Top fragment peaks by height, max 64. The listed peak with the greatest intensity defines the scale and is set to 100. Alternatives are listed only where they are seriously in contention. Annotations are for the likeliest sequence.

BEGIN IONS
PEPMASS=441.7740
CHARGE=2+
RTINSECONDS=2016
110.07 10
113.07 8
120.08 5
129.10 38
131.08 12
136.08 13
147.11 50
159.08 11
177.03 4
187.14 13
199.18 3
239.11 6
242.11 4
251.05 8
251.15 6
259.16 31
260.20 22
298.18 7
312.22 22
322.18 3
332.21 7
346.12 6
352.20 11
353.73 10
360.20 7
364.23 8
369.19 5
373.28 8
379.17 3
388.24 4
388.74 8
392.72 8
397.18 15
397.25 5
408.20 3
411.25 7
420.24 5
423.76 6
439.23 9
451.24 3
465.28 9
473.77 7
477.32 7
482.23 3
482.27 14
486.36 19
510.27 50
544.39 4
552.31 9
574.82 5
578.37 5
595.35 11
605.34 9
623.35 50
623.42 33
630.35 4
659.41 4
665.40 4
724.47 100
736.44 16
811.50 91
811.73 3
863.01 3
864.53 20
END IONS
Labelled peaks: [(147.11, "y1 +K"), (260.20, "y2 +L"), (373.28, "y3 +I"), (486.36, "y4 +L"), (623.42, "y5 +H"), (312.22, "y5++"), (724.47, "y6 +T"), (811.50, "y7 +S"), (159.08, "b2 +AS"), (397.18, "b4 +TH"), (510.27, "b5 +L"), (623.35, "b6 +I"), (736.44, "b7 +L"), (129.10, "y1-H2O"), (353.73, "y6-H2O++"), (397.25, "y7-H2O++"), (242.11, "b3-H2O"), (379.17, "b4-H2O"), (605.34, "b6-H2O"), (131.08, "a2"), (369.19, "a4"), (482.27, "a5"), (595.35, "a6"), (239.11, "internal-TH"), (251.15, "internal-HL"), (352.20, "internal-THL"), (364.23, "internal-HLI"), (439.23, "internal-STHL"), (465.28, "internal-THLI"), (477.32, "internal-HLIL"), (110.07, "immonium H")]
Candidates, best first:
1) ASTHLILK | very high, 99%
PTMs: none | Formula: C40H71N11O11 | Monoisotopic mass: 881.5335 Da | Explained intensity: 74% | Protein: DNA topoisomerase 2-binding protein 1 (TOPBP1, Q92547) | Precursor neutral mass: 881.533 Da

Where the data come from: organism=Homo sapiens. The sample: strain: Jurkat; material: cells; health: T-cell acute lymphoblastic leukemia; treatment: lysis with sodium deoxycholate; dose: 0.25% (w/v); extract: HLA class I immunoprecipitation (W6/32); fraction: pooled even fractions. No protease step here; the peptides were measured undigested. Instrument for these spectra: Orbitrap Fusion Lumos.